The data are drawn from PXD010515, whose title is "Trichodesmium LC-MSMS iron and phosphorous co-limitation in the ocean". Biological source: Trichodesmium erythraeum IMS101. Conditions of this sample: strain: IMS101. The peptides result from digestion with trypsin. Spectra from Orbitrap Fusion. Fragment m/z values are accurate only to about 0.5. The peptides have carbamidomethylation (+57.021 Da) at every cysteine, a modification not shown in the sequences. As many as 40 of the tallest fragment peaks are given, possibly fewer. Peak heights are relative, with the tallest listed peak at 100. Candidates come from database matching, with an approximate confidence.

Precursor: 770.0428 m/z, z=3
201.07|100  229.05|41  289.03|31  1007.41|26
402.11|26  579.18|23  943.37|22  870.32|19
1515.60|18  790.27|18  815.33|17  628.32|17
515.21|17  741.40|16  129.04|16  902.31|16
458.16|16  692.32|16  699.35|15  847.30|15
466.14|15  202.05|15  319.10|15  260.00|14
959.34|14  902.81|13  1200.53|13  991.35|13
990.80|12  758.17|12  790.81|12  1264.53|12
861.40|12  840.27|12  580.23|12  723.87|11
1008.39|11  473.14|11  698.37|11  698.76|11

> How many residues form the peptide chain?
The peptide is 20 residues long.

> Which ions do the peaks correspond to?
319.10 y3 | 466.14 y4 | 579.18 y5 | 692.32 y6 | 1007.41 y9 | 1264.53 y11 | 790.27 y14^2 | 847.30 y15^2 | 991.35 y17^2 | 229.05 b2 | 458.16 b8^2 | 201.07 a2 | 580.23 y5 13C | 1008.39 y9 13C

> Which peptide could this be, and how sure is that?
DIVCQIADEEKSDLIIM(ox)GSR (confidence 99%)